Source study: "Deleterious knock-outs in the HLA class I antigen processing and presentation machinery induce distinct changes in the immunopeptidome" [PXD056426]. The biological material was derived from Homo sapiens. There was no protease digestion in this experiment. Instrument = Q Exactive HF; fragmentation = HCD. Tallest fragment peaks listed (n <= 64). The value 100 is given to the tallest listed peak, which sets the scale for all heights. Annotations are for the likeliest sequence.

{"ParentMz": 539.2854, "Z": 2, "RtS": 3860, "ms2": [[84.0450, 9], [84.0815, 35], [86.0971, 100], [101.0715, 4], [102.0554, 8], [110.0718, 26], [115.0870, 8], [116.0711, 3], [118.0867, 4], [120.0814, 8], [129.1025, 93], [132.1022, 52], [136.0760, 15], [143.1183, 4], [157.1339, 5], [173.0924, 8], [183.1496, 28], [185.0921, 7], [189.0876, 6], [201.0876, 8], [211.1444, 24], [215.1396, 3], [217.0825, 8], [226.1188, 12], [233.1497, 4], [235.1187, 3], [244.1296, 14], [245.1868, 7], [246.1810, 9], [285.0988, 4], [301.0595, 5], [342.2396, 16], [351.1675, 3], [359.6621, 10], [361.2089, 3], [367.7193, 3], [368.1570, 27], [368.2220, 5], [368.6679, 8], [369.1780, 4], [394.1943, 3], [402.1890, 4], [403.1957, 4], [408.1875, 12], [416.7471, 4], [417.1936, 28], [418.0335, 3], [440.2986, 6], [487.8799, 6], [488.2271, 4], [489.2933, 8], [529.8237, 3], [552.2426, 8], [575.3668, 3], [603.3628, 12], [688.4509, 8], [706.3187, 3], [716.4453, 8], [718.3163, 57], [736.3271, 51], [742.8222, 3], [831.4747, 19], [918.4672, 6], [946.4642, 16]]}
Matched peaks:
132.1022,y1
245.1868,y2
342.2396,y3
368.1570,b3
552.2426,b5
736.3271,b7
368.6679,b7^2
417.1936,b8^2
946.4642,b9
718.3163,b7-18
359.6621,b7-18^2
408.1875,b8-18^2
918.4672,a9
183.1496,PL-28 internal
185.0921,PS internal
211.1444,PL internal
235.1187,HP internal
369.1780,PSPS internal
84.0450,imm. E-18
86.0971,imm. L/I
102.0554,imm. E
110.0718,imm. H
Likeliest peptide: TEHPSPSPLL (very strong, 99%)
Mods: none; Molecular formula: C48H76N12O16; Calculated mass: 1076.5502 Da; Precursor error: +5.6 ppm; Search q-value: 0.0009; Taxon: Homo sapiens
Probably co-isolated: RLAVYIDKV (2+, m/z 538.83): y1 118.0867, y2 246.1810, y3 361.2089, b4 440.2986, b5 603.3628, b6 716.4453, b7 831.4747